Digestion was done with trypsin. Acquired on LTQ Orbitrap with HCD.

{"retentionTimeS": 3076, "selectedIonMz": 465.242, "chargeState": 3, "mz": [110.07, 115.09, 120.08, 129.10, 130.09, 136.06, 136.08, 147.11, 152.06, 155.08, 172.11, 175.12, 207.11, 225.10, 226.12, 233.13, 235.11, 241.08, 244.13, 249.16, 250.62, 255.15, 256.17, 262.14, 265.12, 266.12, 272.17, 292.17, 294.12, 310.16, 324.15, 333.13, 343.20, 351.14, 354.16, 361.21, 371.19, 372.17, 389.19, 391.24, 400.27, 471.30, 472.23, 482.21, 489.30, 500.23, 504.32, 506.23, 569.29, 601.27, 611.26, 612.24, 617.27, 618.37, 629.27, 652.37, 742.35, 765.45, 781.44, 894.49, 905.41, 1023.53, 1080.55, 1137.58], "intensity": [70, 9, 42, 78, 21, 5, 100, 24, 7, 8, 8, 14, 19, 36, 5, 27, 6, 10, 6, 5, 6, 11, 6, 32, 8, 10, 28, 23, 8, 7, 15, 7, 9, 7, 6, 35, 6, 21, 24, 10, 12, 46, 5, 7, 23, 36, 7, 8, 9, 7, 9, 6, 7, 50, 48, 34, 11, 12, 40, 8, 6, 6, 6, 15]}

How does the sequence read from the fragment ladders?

From precursor m/z 465.242 and charge 3+, the neutral mass comes to 1392.704 Da.

The y ladder begins at 19.018 (water plus a proton) and is read from the C-terminus:
y1 147.11: +128.09 = K
y2 262.14: +115.03 = D
y3 361.21: +99.07 = V
y4 489.30: +128.09 = K
y5 652.37: +163.07 = Y
y6 765.45: +113.08 = L/I
y7 894.49: +129.04 = E
End of the y ladder to MH+: 499.22 = a stretch of undetermined residues

Take a proton (1.007) as the start and read the b series from the N-terminus:
b2 225.10: +224.09 = a mass that would fit H + S
b3 372.17: +147.07 = F
b4 500.23: +128.06 = Q
b5 629.27: +129.04 = E
b6 742.35: +113.08 = L/I
b7 905.41: +163.06 = Y

The steps fix <224.09>FQELYKVDK, where a mass stands for residues that they leave open. I and L are not distinguished.

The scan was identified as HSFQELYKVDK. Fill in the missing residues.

- HS: calculated 224.091, observed 224.09
The whole peptide comes to 1392.704 Da, against 1392.704 measured.

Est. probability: 99%
What each peak is:
  110.07 imm. H
  120.08 imm. F
  129.10 y1-H2O
  130.09 y1-NH3
  136.08 imm. Y
  147.11 y1
  207.11 int SF-CO
  225.10 b2
  235.11 int SF
  244.13 y2-H2O
  250.62 b4++
  262.14 y2
  292.17 int YK
  343.20 y3-H2O
  354.16 b3-H2O
  361.21 y3
  372.17 b3
  391.24 int YKV
  472.23 a4
  482.21 b4-H2O
  489.30 y4
  500.23 b4
  504.32 int LYKV
  601.27 a5
  611.26 b5-H2O
  612.24 b5-NH3
  629.27 b5
  652.37 y5
  742.35 b6
  765.45 y6
  894.49 y7
  905.41 b7